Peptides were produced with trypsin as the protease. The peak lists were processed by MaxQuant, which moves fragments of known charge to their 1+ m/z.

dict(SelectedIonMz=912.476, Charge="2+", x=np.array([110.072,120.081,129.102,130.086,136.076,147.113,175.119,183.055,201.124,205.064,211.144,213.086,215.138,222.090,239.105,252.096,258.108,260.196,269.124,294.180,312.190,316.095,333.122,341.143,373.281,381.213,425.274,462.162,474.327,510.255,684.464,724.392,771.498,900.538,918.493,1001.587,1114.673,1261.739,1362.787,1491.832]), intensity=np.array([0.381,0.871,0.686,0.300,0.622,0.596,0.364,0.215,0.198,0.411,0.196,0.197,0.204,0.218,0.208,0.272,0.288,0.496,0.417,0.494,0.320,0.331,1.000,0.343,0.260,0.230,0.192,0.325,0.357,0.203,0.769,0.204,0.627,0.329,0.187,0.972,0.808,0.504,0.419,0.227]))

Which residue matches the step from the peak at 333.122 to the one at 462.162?
A residue mass of 129.043, that of glutamate (E), matches the observed gap of 129.040.

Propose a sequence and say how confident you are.
M[+15.9949]GQETFLTESPLTILK
Conf.: 0.99

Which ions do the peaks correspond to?
120.08: immonium F | 129.10: y1-H2O | 130.09: y1-NH3 | 147.11: y1 | 205.06: b2 | 211.14: int(PL) | 215.14: int(LT) | 258.11: int(QE) | 260.20: y2 | 269.12: b3-CH4SO | 294.18: int(PLT-H2O) | 312.19: int(PLT) | 316.10: b3-NH3 | 333.12: b3 | 373.28: y3 | 425.27: int(PLTI) | 462.16: b4 | 474.33: y4 | 684.46: y6 | 771.50: y7 | 900.54: y8 | 1001.59: y9 | 1114.67: y10 | 1261.74: y11 | 1362.79: y12 | 1491.83: y13

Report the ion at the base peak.
The identity of the m/z 333.122 peak is b3: the first 3 residues (MGQ), charge 1+.

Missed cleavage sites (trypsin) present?
Zero.